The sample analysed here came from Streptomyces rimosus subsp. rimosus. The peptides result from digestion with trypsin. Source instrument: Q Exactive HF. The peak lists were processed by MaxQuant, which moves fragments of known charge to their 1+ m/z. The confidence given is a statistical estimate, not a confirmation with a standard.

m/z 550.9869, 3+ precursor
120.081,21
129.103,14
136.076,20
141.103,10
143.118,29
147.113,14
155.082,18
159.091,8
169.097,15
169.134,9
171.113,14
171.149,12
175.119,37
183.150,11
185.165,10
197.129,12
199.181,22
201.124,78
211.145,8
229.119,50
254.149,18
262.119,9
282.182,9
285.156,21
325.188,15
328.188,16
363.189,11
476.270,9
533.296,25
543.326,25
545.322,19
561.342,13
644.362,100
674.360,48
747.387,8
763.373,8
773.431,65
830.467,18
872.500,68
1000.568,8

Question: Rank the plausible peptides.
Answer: GLNLPGVAVSVPALSEK
Confidence: secure, 99%

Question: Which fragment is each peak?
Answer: y1 = 147.11, y3 = 363.19, y4 = 476.27, y6 = 644.36, y8 = 830.47, y10 = 1000.57, b2 = 171.11, b3 = 285.16, y1-H2O = 129.10, a2 = 143.12, internal-PGV = 254.15, internal-PAL = 282.18, internal-NLP = 325.19

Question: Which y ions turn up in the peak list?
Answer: y1, y3, y4, y6, y8 and y10.

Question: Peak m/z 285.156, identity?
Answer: The signal at m/z 285.156 is annotated b3: the first 3 residues (GLN), charge 1+.